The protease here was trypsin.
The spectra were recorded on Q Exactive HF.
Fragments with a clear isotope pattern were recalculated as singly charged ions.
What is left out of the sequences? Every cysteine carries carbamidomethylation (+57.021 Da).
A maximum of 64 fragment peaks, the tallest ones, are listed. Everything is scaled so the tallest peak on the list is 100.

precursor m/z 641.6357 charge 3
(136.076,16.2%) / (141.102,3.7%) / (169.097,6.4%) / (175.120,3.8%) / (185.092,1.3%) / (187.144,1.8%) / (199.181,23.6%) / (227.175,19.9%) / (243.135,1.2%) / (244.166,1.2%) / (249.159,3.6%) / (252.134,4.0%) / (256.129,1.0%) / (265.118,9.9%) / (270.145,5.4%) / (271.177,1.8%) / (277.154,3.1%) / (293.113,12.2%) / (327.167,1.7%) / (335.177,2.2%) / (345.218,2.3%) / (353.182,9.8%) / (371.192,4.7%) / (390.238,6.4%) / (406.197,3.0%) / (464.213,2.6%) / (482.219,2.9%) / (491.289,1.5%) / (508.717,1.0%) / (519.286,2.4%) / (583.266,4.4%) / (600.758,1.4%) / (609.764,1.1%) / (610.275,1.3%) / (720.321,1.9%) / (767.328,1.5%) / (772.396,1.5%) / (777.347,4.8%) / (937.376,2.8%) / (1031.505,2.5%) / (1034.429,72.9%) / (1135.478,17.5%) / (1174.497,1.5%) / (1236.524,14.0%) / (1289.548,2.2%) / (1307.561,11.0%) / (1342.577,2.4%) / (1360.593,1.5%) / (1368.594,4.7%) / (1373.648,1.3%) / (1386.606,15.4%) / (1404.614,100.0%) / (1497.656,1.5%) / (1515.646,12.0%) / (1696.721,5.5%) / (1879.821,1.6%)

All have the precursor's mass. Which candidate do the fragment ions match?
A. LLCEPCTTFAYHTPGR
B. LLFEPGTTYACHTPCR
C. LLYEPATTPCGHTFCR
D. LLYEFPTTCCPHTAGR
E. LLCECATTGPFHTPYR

Candidate C.

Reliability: confident
Explained peaks: 136.076 is imm. Y; 141.102 is internal PA-CO; 169.097 is internal PA; 175.120 is y1; 199.181 is a2; 227.175 is b2; 249.159 is internal LY-CO; 252.134 is internal PAT-H2O; 265.118 is internal YE-CO; 270.145 is internal PAT; 277.154 is internal LY; 293.113 is internal YE; 371.192 is internal PATT; 390.238 is b3; 406.197 is internal LYE; 482.219 is y3; 491.289 is a4; 508.717 is y8-H2O²⁺; 519.286 is b4; 583.266 is y4; 609.764 is y10-H2O²⁺; 720.321 is y5; 767.328 is y13²⁺; 777.347 is y6; 937.376 is y7; 1034.429 is y8; 1135.478 is y9; 1236.524 is y10; 1289.548 is y11-H2O; 1307.561 is y11; 1386.606 is y12-H2O; 1404.614 is y12; 1515.646 is y13-H2O; 1696.721 is y14